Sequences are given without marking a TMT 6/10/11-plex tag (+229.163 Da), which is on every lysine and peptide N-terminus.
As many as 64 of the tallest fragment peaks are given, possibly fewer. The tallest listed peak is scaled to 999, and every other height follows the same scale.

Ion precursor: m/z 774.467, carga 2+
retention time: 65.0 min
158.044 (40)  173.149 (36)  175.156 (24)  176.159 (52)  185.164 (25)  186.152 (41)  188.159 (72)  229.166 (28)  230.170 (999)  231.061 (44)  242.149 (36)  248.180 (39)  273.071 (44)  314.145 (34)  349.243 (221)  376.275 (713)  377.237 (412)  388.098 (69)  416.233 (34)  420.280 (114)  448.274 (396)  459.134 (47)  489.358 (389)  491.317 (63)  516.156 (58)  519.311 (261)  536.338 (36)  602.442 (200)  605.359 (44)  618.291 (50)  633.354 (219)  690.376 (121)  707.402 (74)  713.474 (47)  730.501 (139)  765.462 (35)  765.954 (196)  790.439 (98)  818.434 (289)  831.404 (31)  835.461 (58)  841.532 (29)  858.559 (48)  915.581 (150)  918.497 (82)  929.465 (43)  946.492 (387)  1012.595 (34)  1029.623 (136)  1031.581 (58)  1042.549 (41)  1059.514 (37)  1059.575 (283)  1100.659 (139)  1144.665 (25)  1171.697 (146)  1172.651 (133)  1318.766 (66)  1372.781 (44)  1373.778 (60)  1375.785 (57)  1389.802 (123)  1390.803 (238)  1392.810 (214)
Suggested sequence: FAANGQQLIK - very strong
Modified residues: only the fixed ones
Intensity explained: 80%
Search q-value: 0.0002
From protein: Karst, isoform E (kst, A8JNJ6)
Neutral mass: 1546.919 Da
Fragment annotation:
158.044 (40)(?)  173.149 (36)(?)  175.156 (24)(?)  176.159 (52)(?)  185.164 (25)(?)  186.152 (41)(?)  188.159 (72)(?)  229.166 (28)(?)  230.170 (999)(intact tag)  231.061 (44)(?)  242.149 (36)(internal QL)  248.180 (39)(?)  273.071 (44)(?)  314.145 (34)(internal GQQ)  349.243 (221)(a(1))  376.275 (713)(y(1))  377.237 (412)(b(1))  388.098 (69)(?)  416.233 (34)(?)  420.280 (114)(a(2))  448.274 (396)(b(2))  459.134 (47)(?)  489.358 (389)(y(2))  491.317 (63)(a(3))  516.156 (58)(?)  519.311 (261)(b(3))  536.338 (36)(?)  602.442 (200)(y(3))  605.359 (44)(a(4))  618.291 (50)(?)  633.354 (219)(b(4))  690.376 (121)(b(5))  707.402 (74)(?)  713.474 (47)(y(4)-NH3)  730.501 (139)(y(4))  765.462 (35)(prec-H2O(2+))  765.954 (196)(prec-NH3(2+))  790.439 (98)(a(6))  818.434 (289)(b(6))  831.404 (31)(?)  835.461 (58)(?)  841.532 (29)(y(5)-NH3)  858.559 (48)(y(5))  915.581 (150)(y(6))  918.497 (82)(a(7))  929.465 (43)(b(7)-NH3)  946.492 (387)(b(7))  1012.595 (34)(y(7)-NH3)  1029.623 (136)(y(7))  1031.581 (58)(a(8))  1042.549 (41)(b(8)-NH3)  1059.514 (37)(?)  1059.575 (283)(b(8))  1100.659 (139)(y(8))  1144.665 (25)(a(9))  1171.697 (146)(y(9))  1172.651 (133)(b(9))  1318.766 (66)(?)  1372.781 (44)(?)  1373.778 (60)(?)  1375.785 (57)(?)  1389.802 (123)(?)  1390.803 (238)(?)  1392.810 (214)(?)

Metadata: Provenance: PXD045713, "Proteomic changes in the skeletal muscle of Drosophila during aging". Derived from Drosophila melanogaster. Recorded for this sample: run type: fraction series; strain: w1118; material: thorax (skeletal muscle), male; mixed conditions: age 1 week and 8 weeks; fraction: 5. The protein sample was treated with trypsin for digestion. Acquisition details: instrument Orbitrap Fusion, fragmentation HCD.